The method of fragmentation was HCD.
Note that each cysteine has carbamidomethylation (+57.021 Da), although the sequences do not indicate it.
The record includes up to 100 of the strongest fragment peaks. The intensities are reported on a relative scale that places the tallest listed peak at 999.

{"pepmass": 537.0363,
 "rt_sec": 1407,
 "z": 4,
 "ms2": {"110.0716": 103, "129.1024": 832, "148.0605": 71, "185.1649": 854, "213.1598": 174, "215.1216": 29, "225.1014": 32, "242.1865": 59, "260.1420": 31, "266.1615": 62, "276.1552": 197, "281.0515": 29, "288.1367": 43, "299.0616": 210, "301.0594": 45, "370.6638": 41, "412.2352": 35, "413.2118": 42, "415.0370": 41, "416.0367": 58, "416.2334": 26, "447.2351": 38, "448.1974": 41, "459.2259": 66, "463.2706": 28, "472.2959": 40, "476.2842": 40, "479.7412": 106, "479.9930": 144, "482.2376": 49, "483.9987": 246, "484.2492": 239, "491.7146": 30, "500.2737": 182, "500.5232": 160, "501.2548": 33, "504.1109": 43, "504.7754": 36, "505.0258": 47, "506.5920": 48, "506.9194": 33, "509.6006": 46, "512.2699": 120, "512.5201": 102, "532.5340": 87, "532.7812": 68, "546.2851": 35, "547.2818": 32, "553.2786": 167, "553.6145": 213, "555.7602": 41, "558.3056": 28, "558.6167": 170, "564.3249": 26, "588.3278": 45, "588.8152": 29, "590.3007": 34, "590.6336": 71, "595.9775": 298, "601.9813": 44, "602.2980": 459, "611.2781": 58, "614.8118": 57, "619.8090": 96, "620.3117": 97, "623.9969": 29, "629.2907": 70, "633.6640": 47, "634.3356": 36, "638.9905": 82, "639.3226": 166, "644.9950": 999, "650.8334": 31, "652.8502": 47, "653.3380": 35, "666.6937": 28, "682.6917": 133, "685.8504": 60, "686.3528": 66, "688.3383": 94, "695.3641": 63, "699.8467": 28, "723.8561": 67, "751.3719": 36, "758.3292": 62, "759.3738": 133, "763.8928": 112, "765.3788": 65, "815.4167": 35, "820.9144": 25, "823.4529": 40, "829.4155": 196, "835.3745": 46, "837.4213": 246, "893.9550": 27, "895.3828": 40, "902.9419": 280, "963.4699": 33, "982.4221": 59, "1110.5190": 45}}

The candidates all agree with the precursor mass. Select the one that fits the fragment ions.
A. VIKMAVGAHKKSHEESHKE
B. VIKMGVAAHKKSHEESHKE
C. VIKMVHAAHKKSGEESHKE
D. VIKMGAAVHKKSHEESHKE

The peptide is VIKMGVAAHKKSHEESHKE (B).

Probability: 0.99
Annotation:
y17+++	645.00
a2	185.16
y16+++	602.30
y16++	902.94
y17++++	484.00
y15++	837.42
y17++++ 13C	484.25
y2	276.16
b2	213.16
y15+++	558.62
y18+++	682.69
y13++	759.37
y18++++	512.27
imm. H	110.07
y18++++ 13C	512.52
y10++ 13C	620.31
y10++	619.81
y11++	688.34
precursor-H2O++++	532.53
y1	148.06
y5	629.29
precursor-NH3++++	532.78
y12++	723.86
y11+++	459.23
y6	758.33
int HK	266.16
y8	982.42
int IK	242.19
y5-H2O	611.28
y4-H2O	482.24
y13+++	506.59
y9	1110.52
int MGV	288.14
y3	413.21
y9++	555.76
y6-H2O++	370.66
y7++	448.20
b15++	823.45
b4	472.30
y7	895.38
int KM	260.14
y8++	491.71
b17+++	624.00
b13+++	463.27
b18+++	666.69
int KMGV	416.23